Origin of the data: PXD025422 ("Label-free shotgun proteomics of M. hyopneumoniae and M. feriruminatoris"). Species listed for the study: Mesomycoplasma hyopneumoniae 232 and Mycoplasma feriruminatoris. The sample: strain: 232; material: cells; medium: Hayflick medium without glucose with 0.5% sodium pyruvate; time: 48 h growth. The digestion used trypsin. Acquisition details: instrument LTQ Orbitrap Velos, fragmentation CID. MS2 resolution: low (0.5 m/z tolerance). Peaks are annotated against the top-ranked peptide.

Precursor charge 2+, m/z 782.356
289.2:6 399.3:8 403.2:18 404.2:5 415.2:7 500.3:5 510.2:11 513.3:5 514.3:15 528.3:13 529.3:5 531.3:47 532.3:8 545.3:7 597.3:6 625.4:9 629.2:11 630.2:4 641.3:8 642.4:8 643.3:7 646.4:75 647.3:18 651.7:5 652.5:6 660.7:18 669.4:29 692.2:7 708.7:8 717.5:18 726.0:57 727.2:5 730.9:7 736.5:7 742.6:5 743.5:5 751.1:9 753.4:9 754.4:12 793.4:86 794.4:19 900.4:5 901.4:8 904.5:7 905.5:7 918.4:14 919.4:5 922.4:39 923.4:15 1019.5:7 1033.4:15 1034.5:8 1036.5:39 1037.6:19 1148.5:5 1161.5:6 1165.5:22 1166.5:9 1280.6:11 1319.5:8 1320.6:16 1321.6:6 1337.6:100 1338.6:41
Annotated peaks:
289.2	y2
399.3	b4
403.2	y3
404.2	y3 isotope
500.3	a5
510.2	b5-H2O
513.3	y4-H2O
514.3	y4-NH3
528.3	b5
529.3	b5 isotope
531.3	y4
532.3	y4 isotope
625.4	b6-NH3
642.4	b6
646.4	y5
647.3	y5 isotope
669.4	y11++
726.0	y12++
743.5	a7
753.4	b7-H2O
754.4	b7-NH3
793.4	y6
794.4	y6 isotope
900.4	b8-H2O
901.4	b8-NH3
904.5	y7-H2O
905.5	y7-NH3
918.4	b8
919.4	b8 isotope
922.4	y7
923.4	y7 isotope
1019.5	y8-NH3
1033.4	b9
1034.5	b9 isotope
1036.5	y8
1037.6	y8 isotope
1148.5	y9-NH3
1161.5	b10
1165.5	y9
1166.5	y9 isotope
1280.6	y10
1319.5	y11-H2O
1320.6	y11-NH3
1321.6	y11-NH3 isotope
1337.6	y11
1338.6	y11 isotope
Interpretation: IIGDENEFDQNNR, confident
Formula: C64H98N20O26; Bonds covered: 11 of 12; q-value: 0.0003; From protein: Uncharacterized protein (mhp493, Q600G2); Protein positions: 811-823; Taxon: Mesomycoplasma hyopneumoniae; Precursor neutral mass: 1562.697 Da